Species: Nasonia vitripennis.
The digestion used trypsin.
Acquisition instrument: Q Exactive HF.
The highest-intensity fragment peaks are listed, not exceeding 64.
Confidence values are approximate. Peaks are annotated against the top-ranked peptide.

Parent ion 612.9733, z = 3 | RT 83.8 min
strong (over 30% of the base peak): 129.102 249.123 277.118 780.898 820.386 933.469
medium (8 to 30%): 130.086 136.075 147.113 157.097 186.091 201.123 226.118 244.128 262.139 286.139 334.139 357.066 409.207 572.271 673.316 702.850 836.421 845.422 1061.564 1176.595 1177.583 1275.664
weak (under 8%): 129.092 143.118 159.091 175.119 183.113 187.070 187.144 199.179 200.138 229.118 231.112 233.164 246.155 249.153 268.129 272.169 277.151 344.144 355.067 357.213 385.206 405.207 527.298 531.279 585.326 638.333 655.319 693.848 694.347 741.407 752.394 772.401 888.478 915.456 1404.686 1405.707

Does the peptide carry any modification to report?
No, there is none to report.

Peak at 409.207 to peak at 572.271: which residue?
Gap of 163.064 observed, consistent with residue mass 163.063 for tyrosine (Y).

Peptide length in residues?
A total of 15 residues.

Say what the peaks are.
y1-H2O at 129.102; y1-NH3 at 130.086; immonium Y at 136.075; y1 at 147.113; internal GV at 157.097; internal EG at 187.070; internal VE-CO at 201.123; internal VE at 229.118; y2-H2O at 244.128; a2 at 249.123; y2 at 262.139; internal EGV-H2O at 268.129; b2 at 277.118; internal EGV at 286.139; b3 at 334.139; internal EVD at 344.144; internal DKL at 357.213; internal GVEV at 385.206; y3 at 409.207; y4 at 572.271; y10 2+ at 638.333; y5 at 673.316; y11-H2O 2+ at 693.848; y11-NH3 2+ at 694.347; y11 2+ at 702.850; y12 2+ at 752.394; y13 2+ at 780.898; y6 at 820.386; y14-H2O 2+ at 836.421; y14 2+ at 845.422; y7-H2O at 915.456; y7 at 933.469; y8 at 1061.564; y9 at 1176.595; y10 at 1275.664

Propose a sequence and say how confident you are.
1. FEGVEVDKLFTYFDK (confident, 99%)

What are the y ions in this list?
y1, y2, y3, y4, y5, y6, y7, y8, y9, y10, y11, y12, y13 and y14.

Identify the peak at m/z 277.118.
That peak, m/z 277.118, is b2: the first 2 residues (FE), charge 1+.

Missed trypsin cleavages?
1, after K8.

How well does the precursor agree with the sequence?
Calculated m/z: 612.9733; error: -0.1 ppm.